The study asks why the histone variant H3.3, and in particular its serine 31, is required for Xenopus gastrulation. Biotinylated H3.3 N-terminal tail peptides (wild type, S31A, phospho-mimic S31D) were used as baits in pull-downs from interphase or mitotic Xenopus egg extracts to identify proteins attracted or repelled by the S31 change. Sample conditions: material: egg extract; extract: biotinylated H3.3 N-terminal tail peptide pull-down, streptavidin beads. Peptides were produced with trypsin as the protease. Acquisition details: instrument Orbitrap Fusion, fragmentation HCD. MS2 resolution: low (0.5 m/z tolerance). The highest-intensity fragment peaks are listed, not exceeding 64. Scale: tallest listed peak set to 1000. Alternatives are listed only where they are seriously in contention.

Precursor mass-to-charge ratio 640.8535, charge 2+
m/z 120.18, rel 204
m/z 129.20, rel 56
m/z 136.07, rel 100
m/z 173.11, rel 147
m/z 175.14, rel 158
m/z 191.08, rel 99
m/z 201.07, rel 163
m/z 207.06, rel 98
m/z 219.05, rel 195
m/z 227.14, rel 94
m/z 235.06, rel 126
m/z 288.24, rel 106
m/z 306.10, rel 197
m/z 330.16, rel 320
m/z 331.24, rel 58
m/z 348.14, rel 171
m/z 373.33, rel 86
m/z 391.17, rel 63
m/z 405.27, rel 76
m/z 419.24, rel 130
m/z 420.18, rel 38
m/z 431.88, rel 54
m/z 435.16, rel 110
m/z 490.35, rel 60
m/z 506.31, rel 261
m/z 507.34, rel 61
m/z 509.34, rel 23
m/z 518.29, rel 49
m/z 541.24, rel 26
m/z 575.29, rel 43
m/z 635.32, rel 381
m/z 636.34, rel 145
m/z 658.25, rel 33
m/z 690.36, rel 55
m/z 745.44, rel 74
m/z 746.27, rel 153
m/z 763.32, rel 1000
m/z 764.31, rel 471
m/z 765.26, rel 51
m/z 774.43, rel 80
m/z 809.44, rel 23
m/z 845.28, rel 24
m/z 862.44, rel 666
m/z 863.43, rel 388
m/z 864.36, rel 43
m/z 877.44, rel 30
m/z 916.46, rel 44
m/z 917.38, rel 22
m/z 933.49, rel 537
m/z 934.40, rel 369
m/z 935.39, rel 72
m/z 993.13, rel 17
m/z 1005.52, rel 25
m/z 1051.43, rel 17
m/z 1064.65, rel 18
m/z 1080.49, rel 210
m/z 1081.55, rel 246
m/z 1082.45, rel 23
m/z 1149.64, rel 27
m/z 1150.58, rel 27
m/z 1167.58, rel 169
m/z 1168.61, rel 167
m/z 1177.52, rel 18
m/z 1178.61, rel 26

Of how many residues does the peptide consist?
The peptide is 11 residues long.

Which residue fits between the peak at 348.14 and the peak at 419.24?
The gap comes to 71.10. The residue that fits is alanine (A), residue mass 71.04.

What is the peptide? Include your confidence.
LSFAVQEAFIR
Confidence: secure

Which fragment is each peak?
120.18 is F immonium | 173.11 is a2 | 175.14 is y1 | 201.07 is b2 | 288.24 is y2 | 330.16 is b3-H2O | 348.14 is b3 | 373.33 is y6-H2O++ | 391.17 is a4 | 419.24 is b4 | 420.18 is b4 isotope | 431.88 is y7++ | 435.16 is y3 | 490.35 is a5 | 506.31 is y4 | 507.34 is y4 isotope | 518.29 is b5 | 575.29 is y10-H2O++ | 635.32 is y5 | 636.34 is y5 isotope | 745.44 is y6-H2O | 746.27 is y6-NH3 | 763.32 is y6 | 764.31 is y6 isotope | 862.44 is y7 | 863.43 is y7 isotope | 916.46 is y8-NH3 | 917.38 is y8-NH3 isotope | 933.49 is y8 | 934.40 is y8 isotope | 1080.49 is y9 | 1149.64 is y10-H2O | 1150.58 is y10-NH3 | 1167.58 is y10

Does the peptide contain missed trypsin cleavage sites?
None.